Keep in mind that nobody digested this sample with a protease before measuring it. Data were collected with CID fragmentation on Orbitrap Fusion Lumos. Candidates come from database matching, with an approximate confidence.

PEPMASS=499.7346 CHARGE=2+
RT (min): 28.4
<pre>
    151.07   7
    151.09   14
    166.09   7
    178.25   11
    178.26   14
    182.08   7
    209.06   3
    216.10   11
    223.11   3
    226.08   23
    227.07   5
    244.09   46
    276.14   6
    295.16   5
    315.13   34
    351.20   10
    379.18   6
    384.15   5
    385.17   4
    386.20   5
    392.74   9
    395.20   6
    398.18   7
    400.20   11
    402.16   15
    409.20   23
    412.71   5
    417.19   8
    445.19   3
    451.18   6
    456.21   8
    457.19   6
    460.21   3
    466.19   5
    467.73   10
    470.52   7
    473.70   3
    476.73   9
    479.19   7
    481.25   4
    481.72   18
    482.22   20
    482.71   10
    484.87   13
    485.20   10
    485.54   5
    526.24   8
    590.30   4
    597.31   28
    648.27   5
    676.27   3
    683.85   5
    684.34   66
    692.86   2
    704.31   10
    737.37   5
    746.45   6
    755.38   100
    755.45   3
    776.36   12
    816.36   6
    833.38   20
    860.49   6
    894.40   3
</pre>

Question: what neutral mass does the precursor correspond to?
(m/z − 1.00728) × 2 = 997.455 Da.

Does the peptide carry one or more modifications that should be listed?
Yes, as follows: oxidation on M6.

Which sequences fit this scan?
NEASVM(+15.99)KGF
Probability correct: 0.99

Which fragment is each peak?
166.09 y1
223.11 y2
351.20 y3
597.31 y5
684.34 y6
755.38 y7
244.09 b2
315.13 b3
402.16 b4
648.27 b6
776.36 b7
833.38 b8
417.19 b8^2+
737.37 y7-H2O
226.08 b2-H2O
227.07 b2-NH3
384.15 b4-H2O
816.36 b8-NH3
216.10 a2
467.73 precursor-CH4SO^2+
276.14 int(M(+15.99)K)

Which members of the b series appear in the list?
b2, b3, b4, b6, b7 and b8.

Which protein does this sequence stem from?
Insulin receptor (INSR, P06213), residues 1073 to 1081.

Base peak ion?
The peak at m/z 755.38 is the ion y7, which here means the last 7 residues (ASVMKGF), charge 1+.

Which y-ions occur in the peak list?
y1, y2, y3, y5, y6 and y7.